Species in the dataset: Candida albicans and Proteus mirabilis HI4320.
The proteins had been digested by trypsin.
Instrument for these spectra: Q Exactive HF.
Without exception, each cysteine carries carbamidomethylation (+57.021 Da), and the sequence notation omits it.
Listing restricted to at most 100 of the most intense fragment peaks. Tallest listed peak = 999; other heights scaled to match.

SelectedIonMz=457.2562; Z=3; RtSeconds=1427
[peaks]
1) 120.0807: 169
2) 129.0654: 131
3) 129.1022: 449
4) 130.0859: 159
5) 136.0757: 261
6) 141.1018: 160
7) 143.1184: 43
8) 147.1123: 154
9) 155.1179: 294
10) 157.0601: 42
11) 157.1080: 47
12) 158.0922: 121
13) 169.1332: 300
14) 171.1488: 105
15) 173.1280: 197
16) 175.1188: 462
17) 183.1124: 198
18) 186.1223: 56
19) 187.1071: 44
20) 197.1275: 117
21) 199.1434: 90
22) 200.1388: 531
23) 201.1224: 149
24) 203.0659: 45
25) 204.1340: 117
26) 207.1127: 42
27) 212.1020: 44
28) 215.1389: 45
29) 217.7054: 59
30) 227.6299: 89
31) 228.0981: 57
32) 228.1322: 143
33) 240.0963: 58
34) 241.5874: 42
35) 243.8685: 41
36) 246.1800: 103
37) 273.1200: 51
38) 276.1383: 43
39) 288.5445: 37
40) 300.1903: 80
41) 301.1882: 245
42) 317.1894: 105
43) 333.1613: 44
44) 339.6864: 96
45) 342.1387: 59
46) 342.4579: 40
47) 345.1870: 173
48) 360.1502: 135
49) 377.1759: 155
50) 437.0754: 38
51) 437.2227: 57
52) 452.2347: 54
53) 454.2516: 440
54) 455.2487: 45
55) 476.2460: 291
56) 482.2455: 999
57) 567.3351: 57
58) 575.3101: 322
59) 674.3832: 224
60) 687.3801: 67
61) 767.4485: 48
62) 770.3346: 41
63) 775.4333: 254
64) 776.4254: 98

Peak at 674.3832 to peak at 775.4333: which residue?
Measured gap 101.0501 versus residue mass 101.0477: a match to threonine (T).

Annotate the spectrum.
y1 175.1188, y3 377.1759, y4 476.2460, y5 575.3101, y6 674.3832, y7 775.4333, b3 345.1870, b4 482.2455, y1-H2O 157.1080, y1-NH3 158.0922, y2-NH3 273.1200, y3-NH3 360.1502, b6-H2O^2+ 339.6864, a3 317.1894, a4 454.2516, int TVV 300.1903

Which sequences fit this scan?
RTSHITVVVSDR (confident, 99%)

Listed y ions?
y1, y3, y4, y5, y6 and y7.

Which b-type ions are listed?
b3 and b4.

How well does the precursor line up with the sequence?
With a calculated m/z of 457.2564, the error comes to -0.4 ppm.

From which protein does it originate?
Large ribosomal subunit protein uL22 (rplV, B4F1I9, Proteus mirabilis), residues 99 to 110.